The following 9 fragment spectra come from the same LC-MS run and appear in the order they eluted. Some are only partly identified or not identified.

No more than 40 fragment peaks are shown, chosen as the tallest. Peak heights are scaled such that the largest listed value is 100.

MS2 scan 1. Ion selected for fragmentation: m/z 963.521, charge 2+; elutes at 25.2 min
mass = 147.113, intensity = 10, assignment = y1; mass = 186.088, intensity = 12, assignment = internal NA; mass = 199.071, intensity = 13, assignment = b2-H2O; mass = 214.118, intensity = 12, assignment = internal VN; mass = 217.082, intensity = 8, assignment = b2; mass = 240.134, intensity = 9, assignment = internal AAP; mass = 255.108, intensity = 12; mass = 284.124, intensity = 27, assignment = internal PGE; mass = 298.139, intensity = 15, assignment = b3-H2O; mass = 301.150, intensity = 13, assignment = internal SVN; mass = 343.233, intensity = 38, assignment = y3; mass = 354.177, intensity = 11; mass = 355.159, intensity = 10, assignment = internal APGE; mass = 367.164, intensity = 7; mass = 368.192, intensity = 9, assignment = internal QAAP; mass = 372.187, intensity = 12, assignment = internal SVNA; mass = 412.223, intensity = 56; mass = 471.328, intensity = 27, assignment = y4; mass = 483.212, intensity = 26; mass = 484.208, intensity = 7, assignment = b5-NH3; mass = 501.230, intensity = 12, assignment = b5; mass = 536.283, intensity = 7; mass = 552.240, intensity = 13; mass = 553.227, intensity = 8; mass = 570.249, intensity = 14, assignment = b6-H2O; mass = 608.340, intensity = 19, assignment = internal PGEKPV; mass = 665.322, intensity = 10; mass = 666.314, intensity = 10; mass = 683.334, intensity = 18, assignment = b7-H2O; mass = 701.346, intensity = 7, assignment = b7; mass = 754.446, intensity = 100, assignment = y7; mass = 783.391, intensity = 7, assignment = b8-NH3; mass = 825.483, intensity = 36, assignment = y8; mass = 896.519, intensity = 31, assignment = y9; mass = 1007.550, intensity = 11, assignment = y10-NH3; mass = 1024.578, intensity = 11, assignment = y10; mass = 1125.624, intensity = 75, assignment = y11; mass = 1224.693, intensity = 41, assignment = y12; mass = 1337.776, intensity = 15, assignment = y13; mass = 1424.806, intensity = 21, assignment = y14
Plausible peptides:
1. ESVNASLVTQAAPGEKPVK with an M+1 precursor, probability 99%
Calculated mass: 1924.0266 Da | Backbone bonds with an ion: 12 of 18 | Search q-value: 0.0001

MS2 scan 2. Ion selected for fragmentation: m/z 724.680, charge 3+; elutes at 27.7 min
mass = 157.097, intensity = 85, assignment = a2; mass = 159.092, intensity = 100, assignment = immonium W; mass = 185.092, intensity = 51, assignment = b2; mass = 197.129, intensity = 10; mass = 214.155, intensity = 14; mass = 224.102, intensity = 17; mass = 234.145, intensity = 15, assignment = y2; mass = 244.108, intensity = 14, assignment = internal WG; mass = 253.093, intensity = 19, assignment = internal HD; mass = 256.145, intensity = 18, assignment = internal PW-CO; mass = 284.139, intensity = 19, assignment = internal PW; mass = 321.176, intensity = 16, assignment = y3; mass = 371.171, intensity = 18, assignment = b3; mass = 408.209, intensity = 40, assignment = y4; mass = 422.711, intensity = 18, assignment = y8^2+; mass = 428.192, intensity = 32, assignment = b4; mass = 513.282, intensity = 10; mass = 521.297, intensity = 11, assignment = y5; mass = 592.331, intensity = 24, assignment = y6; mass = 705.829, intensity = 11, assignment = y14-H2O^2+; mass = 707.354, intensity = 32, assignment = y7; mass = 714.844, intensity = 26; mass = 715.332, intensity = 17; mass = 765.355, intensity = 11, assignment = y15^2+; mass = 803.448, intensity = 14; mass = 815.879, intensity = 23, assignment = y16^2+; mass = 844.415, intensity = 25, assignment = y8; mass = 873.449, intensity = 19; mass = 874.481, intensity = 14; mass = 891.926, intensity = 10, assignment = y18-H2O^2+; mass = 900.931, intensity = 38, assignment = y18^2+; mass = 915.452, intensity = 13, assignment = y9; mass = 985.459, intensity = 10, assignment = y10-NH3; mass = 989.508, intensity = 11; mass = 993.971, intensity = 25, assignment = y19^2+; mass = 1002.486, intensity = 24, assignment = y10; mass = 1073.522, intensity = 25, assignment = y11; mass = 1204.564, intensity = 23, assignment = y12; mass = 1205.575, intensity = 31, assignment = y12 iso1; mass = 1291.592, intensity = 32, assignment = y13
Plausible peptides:
1. SPWGITTHSMASAHDAISSSK with an M+1 precursor, probability 99%
Calculated mass: 2170.0113 Da | Backbone bonds with an ion: 17 of 20 | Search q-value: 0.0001

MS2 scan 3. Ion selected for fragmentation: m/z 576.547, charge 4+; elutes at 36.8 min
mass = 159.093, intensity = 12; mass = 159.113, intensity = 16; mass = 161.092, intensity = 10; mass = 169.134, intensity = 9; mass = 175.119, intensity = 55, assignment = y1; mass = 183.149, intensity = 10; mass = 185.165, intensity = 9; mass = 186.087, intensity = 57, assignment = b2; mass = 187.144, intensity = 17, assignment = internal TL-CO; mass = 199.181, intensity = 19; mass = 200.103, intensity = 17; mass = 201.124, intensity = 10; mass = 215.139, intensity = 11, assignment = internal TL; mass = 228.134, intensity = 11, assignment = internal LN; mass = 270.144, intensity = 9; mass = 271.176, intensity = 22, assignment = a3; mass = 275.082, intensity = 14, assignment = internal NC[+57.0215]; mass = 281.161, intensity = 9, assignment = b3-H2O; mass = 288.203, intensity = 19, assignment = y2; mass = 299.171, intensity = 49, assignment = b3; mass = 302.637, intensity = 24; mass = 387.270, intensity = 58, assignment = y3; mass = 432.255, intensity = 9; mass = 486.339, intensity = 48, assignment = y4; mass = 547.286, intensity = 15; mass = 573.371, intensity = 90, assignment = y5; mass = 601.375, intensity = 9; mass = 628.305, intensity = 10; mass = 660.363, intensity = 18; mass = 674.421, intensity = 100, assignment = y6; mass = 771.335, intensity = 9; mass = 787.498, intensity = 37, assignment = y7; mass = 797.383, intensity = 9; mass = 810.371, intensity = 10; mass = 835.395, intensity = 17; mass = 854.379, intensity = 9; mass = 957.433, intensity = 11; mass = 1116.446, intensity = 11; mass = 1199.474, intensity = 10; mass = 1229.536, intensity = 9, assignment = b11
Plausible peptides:
1. NALNC[+57.0215]AGYHIDNATLTSVVLR with an M+1 precursor, probability 98%
Calculated mass: 2301.1536 Da | Backbone bonds with an ion: 10 of 20 | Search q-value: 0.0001

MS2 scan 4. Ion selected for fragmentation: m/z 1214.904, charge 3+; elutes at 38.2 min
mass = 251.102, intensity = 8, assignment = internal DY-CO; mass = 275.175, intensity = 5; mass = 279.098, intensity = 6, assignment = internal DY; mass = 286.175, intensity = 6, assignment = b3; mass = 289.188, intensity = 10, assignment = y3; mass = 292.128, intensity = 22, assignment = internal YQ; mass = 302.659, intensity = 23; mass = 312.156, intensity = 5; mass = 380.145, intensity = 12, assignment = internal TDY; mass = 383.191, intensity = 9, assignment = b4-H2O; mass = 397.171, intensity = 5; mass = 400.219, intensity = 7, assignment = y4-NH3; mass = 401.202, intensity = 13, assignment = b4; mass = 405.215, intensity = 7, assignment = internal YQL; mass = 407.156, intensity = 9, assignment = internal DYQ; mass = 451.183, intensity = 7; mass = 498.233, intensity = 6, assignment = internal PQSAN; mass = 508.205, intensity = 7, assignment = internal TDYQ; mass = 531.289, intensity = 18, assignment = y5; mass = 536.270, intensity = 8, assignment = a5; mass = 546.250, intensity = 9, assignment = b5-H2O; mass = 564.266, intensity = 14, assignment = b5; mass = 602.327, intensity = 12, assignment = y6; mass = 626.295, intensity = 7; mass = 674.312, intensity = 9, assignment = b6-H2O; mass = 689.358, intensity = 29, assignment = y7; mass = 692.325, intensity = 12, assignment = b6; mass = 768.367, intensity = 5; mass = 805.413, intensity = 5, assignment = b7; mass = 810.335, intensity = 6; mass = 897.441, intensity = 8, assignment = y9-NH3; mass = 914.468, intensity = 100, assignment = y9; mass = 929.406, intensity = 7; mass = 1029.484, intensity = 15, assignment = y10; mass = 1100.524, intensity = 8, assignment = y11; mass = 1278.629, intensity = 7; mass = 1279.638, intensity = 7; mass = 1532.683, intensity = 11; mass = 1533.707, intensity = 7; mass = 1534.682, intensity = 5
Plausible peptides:
1. ALTDYQLAYVNTNHEDFIGFNNADPQSANQAAK with an M+2 precursor, probability 75%
2. ALTDYQLAYVNTNHEDFIGFNN[+0.9840]ADPQSANQAAK with an M+1 precursor, probability 5%

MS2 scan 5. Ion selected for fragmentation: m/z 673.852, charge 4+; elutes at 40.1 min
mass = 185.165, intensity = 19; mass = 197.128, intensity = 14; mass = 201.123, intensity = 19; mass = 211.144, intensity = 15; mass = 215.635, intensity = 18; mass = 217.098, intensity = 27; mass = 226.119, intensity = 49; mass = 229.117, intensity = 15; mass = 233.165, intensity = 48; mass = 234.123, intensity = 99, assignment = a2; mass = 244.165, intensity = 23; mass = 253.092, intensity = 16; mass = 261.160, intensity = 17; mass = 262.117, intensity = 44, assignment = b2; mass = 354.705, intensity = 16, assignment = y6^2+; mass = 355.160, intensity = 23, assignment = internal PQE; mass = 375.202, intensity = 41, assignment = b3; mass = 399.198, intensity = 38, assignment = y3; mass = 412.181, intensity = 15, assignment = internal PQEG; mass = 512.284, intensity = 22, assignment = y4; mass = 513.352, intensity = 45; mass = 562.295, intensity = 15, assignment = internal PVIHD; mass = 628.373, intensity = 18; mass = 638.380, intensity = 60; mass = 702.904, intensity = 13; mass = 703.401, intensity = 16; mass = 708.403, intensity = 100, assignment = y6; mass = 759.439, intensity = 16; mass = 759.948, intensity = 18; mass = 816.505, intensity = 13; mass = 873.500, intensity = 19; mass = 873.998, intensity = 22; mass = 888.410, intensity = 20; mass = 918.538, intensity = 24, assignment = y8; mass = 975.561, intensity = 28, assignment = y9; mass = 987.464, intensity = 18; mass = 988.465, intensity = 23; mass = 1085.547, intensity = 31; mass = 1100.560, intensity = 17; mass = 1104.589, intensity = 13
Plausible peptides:
1. NFLVAC[+57.0215]LAHYTAPQEGPLPVIHDK with an M+2 precursor, probability 90%
Calculated mass: 2689.3686 Da | Backbone bonds with an ion: 7 of 23 | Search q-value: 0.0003

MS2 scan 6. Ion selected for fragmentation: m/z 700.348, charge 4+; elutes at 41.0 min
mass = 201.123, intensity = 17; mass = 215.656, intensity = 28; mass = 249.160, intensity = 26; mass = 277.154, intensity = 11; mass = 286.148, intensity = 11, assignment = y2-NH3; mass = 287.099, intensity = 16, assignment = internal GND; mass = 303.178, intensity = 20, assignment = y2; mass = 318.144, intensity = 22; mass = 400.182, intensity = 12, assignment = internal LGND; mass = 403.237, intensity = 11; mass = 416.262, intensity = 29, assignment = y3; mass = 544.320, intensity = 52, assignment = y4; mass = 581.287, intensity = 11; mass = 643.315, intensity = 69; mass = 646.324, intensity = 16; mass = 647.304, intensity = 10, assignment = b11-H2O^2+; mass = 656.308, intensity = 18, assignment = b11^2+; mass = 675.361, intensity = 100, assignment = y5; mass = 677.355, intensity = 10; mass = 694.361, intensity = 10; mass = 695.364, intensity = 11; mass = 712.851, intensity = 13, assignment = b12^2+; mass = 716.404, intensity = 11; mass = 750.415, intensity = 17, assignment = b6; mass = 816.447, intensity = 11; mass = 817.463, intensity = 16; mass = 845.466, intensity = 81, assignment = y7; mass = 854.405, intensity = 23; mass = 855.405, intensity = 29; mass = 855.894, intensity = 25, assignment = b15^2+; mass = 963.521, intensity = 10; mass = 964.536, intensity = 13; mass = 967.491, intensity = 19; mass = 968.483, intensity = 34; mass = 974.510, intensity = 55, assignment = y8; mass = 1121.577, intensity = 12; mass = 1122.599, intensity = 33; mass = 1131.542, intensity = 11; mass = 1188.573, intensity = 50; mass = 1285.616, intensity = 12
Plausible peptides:
1. EKEHLIESTDELGNDLEGIMQLQR with an M+1 precursor, probability 90%
Calculated mass: 2796.3600 Da | Backbone bonds with an ion: 10 of 23 | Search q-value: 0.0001

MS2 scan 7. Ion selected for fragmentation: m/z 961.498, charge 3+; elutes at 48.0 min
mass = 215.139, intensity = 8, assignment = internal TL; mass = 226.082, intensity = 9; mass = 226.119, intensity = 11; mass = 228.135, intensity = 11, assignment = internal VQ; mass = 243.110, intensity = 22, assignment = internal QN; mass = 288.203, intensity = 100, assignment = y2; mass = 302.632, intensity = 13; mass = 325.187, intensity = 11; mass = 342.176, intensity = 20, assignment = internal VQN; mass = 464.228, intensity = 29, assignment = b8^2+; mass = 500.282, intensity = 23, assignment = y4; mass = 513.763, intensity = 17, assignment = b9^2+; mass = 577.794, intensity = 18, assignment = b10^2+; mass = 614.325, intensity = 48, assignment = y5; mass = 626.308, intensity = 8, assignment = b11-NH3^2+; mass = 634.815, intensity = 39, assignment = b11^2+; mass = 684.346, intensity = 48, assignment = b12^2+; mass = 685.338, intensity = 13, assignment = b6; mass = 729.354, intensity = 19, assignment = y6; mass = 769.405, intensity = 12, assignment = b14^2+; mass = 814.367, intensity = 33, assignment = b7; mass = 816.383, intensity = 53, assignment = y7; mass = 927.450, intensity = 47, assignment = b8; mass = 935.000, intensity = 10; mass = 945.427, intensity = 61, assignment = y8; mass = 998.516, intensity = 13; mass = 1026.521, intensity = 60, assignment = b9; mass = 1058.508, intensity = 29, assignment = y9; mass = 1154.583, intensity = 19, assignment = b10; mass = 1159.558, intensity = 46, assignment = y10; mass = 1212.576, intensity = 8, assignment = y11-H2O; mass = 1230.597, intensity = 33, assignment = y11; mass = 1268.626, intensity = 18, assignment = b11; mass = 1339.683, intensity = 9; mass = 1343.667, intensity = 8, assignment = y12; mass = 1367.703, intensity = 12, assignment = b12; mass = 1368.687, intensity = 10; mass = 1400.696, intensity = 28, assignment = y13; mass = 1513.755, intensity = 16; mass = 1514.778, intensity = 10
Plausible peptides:
1. RPSDTQELVQNVLGLATLESDNPDLR with an M+2 precursor, probability 99%
Calculated mass: 2879.4625 Da | Backbone bonds with an ion: 18 of 25 | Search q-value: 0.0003

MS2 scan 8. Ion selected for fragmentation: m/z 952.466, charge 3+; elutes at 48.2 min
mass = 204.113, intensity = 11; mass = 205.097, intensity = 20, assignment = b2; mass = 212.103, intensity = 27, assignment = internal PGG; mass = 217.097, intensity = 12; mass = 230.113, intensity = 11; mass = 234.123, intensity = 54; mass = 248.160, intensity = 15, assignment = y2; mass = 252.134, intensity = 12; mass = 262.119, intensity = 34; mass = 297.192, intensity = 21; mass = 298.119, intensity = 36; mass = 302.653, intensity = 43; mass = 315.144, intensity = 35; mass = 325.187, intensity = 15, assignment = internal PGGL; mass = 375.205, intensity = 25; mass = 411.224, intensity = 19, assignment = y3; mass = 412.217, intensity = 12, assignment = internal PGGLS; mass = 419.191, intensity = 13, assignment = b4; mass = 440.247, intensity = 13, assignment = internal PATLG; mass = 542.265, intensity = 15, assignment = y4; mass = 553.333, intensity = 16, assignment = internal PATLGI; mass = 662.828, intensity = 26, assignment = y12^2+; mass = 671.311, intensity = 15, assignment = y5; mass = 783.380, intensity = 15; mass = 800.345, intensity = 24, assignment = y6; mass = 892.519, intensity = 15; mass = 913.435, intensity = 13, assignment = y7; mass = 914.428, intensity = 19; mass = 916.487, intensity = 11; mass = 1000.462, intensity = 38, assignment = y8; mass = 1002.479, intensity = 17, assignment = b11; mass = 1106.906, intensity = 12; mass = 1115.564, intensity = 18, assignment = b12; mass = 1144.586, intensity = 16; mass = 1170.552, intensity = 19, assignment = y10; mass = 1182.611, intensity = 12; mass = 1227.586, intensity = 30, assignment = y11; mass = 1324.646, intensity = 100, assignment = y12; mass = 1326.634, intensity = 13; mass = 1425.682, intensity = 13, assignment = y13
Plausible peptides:
1. FGVDGSPATLGIWQ[+0.9840]TPGGLSLEEMYTK, probability 45%
2. FGVDGSPATLGIWQTPGGLSLEEMYTK with an M+1 precursor, probability 45%

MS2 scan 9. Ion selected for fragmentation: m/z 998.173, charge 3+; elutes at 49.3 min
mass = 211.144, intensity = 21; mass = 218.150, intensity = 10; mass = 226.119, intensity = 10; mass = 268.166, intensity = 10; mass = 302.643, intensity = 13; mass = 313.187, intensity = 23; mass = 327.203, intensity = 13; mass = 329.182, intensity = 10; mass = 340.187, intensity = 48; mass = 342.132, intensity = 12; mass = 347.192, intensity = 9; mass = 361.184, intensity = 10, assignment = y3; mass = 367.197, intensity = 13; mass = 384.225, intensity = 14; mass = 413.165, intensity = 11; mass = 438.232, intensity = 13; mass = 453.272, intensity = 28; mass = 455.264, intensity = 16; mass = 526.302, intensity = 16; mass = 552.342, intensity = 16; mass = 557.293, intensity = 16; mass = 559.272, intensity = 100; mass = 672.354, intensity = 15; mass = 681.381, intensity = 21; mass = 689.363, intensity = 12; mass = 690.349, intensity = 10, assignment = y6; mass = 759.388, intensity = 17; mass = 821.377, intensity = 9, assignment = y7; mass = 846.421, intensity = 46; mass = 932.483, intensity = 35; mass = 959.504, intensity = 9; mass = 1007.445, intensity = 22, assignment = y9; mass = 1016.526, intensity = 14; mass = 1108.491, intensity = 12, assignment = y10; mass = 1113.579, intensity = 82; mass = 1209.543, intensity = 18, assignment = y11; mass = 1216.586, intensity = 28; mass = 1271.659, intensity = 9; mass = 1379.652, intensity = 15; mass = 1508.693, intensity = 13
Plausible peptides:
1. LLAAAVAALPQ[+0.9840]SSLEAYLTTGEMTVEGER, probability 40%
2. LLAAAVAALPQSSLEAYLTTGEMTVEGER with an M+1 precursor, probability 20%

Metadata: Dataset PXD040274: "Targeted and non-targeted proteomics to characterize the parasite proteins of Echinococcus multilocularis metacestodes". Source organism: Echinococcus multilocularis. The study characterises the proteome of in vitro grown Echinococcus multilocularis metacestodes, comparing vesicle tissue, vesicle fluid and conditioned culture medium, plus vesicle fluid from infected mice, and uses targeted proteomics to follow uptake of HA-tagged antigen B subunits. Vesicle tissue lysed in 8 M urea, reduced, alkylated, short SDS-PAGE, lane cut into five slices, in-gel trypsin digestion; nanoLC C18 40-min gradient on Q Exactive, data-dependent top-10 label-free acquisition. The sample: material: metacestode vesicle tissue; method: nanoLC C18, Q Exactive, data-dependent label-free. The digesting enzyme was trypsin. Fragmentation | HCD.